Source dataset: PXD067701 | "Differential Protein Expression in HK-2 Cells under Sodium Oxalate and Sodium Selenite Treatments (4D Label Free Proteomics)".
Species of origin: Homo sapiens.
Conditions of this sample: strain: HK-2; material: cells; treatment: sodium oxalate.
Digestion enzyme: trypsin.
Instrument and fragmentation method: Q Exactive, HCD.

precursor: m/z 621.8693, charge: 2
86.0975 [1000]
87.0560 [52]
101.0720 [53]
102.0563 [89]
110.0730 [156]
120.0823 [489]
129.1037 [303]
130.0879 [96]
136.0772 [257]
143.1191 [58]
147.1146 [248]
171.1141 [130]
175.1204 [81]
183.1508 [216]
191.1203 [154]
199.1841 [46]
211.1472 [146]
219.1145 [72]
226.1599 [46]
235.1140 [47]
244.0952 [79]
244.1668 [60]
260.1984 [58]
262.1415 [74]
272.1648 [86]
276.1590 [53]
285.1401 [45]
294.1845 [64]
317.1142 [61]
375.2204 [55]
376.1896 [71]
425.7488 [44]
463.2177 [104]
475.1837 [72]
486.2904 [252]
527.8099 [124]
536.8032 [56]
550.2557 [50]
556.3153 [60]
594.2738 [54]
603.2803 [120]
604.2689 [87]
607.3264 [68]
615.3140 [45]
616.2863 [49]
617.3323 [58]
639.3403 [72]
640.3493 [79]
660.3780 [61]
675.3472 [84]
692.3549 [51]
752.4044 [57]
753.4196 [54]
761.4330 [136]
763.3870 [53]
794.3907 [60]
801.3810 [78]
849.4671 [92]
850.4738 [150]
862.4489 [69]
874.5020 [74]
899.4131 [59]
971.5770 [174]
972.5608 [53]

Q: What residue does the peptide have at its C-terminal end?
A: Lysine, i.e. K.

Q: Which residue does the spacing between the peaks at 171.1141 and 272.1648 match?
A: That is a gap of 101.0507, so it matches threonine (T) (residue mass 101.0477).

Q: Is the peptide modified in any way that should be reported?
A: Yes. What should be reported: carbamidomethylation on C6.

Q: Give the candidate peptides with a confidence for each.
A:
* LGTPLC(cam)IIVEK, probability 99%

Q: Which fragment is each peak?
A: 86.0975 L/I immonium, 102.0563 E immonium, 129.1037 y1-H2O, 130.0879 y1-NH3, 143.1191 a2, 147.1146 y1, 171.1141 b2, 244.1668 a3, 272.1648 b3, 276.1590 y2, 375.2204 y3, 486.2904 y8++, 527.8099 y9-H2O++, 536.8032 y9++, 556.3153 y10-H2O++, 761.4330 y6, 850.4738 b8-H2O, 874.5020 y7, 971.5770 y8

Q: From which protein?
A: Dihydrolipoyllysine-residue acetyltransferase component of pyruvate dehydrogenase complex, mitochondrial (DLAT, P10515), residues 286 to 296.

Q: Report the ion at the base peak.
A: Ion L/I immonium is the peak at m/z 86.0975: the immonium ion of leucine or isoleucine.

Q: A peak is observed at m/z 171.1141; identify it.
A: m/z 171.1141 is labelled b2, which refers to the first 2 residues (LG), charge 1+.